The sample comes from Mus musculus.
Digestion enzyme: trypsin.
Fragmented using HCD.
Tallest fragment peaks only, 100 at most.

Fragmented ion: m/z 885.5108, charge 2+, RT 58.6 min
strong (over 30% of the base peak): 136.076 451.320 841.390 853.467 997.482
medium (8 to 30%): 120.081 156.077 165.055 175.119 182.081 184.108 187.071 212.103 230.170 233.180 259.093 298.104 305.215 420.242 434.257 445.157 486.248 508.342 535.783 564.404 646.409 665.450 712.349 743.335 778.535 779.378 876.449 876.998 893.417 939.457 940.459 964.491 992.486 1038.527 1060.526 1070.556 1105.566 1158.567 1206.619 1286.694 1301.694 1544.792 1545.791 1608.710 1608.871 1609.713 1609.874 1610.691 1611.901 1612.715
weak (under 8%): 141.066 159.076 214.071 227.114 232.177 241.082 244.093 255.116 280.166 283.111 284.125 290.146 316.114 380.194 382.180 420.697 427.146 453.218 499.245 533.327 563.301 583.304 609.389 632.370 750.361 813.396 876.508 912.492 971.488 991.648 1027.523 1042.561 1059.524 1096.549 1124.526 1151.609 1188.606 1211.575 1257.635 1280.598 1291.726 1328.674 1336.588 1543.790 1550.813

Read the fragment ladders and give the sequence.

The precursor m/z of 885.5108 at charge 2+ translates to a neutral mass of 1769.007 Da.

y ions in order from the C-terminus, measured from water plus a proton (19.018):
y1 451.320: +432.302 = K(+304.21)
y2 564.404: +113.084 = L/I
y3 665.450: +101.046 = T
y4 778.535: +113.085 = L/I
y6 991.648: +213.113 = possibly G + R, or N + V (order not shown)
From the end of the y ladder to the whole peptide (MH+): 778.37 = a gap that this step does not resolve

b-ion ladder, read starting at the N-terminus, from a single proton (1.007):
b1 434.257: +433.250 = E with the terminal +304.21
b2 563.301: +129.044 = E
b4 779.378: +216.077 = possibly D + T, or E + S (order not shown)
b5 893.417: +114.039 = N
b6 992.486: +99.069 = V
b7 1105.566: +113.080 = L/I
b8 1206.619: +101.053 = T
Spacing between the final b ion and MH+ minus water: 545.38 = possibly K(+304.21) + L/I (order not shown)

That gives [TMTpro]-EE[216.077]NVLTLK[TMTpro]; these steps do not settle the rest. Read L as L or I.

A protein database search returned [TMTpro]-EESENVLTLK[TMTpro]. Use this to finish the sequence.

The gap of 216.077 is SE, calculated 216.075.
Whole peptide: calculated 1769.007 Da, measured 1769.007.

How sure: 0.99
What each peak is: 451.320 y1; 564.404 y2; 665.450 y3; 778.535 y4; 991.648 y6; 434.257 b1; 563.301 b2; 779.378 b4; 893.417 b5; 992.486 b6; 1105.566 b7; 1206.619 b8; 1188.606 b8-H2O; 1301.694 b9-H2O; 964.491 a6; 876.508 prec-H2O 2+; 876.998 prec-NH3 2+; 305.215 whole tag
Likely also present: [TMTpro]-DYEEVGVDSVEGEGEEEGEEY, 3+, precursor 885.04. Ions: 182.081 y1; 583.304 b2; 712.349 b3; 841.390 b4; 940.459 b5; 997.482 b6; 1096.549 b7; 1211.575 b8